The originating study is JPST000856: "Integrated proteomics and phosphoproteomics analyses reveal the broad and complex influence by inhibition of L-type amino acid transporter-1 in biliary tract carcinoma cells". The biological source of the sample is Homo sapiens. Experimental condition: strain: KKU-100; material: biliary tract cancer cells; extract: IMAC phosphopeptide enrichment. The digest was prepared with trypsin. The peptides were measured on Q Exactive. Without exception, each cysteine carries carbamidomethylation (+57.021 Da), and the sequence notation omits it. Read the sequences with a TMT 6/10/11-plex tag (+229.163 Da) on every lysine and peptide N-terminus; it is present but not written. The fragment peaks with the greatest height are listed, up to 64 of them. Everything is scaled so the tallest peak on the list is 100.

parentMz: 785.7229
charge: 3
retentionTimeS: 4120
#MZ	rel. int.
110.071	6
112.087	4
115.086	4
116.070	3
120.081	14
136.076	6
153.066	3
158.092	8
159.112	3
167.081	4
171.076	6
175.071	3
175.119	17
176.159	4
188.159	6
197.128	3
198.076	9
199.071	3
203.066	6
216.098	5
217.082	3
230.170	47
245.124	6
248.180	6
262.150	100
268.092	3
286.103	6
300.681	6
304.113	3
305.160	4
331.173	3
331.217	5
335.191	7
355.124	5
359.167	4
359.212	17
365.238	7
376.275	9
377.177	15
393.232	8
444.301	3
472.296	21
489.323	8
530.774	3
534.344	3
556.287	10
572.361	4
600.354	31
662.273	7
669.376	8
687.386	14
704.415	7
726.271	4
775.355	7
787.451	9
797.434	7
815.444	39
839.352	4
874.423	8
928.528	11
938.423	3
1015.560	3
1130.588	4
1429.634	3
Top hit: ELQSQISDTSVVLSM[Oxidation]DN[Deamidated]SR
Confidence: 99%
Monoisotopic mass: 2354.1474 Da
Precursor error: -0.2 ppm
Intensity explained: 74%
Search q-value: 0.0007
Neutral mass: 2354.147 Da
Order taken from the database: T9-V11, S14-D16
Annotated peaks: [(262.150, "y2"), (230.170, "tag ion"), (815.444, "b5"), (600.354, "b3"), (472.296, "b2"), (359.212, "b1"), (175.119, "y1"), (377.177, "y3"), (687.386, "b4"), (928.528, "b6"), (787.451, "a5"), (874.423, "y8-CH4SO"), (669.376, "b4-H2O"), (158.092, "y1-NH3"), (662.273, "y6-CH4SO"), (797.434, "b5-H2O"), (775.355, "y7-CH4SO"), (286.103, "int. SDT-H2O"), (245.124, "y2-NH3"), (203.066, "int. SD"), (216.098, "int. QS"), (331.217, "a1"), (355.124, "y6-NH3(2+)"), (726.271, "y6"), (1130.588, "b8"), (112.087, "imm(R-NH3)"), (572.361, "a3"), (839.352, "y7"), (359.167, "y3-H2O"), (444.301, "a2"), (1015.560, "b7"), (304.113, "int. SDT"), (175.071, "int. SD-CO"), (938.423, "y8"), (199.071, "int. DT-H2O"), (217.082, "int. DT")]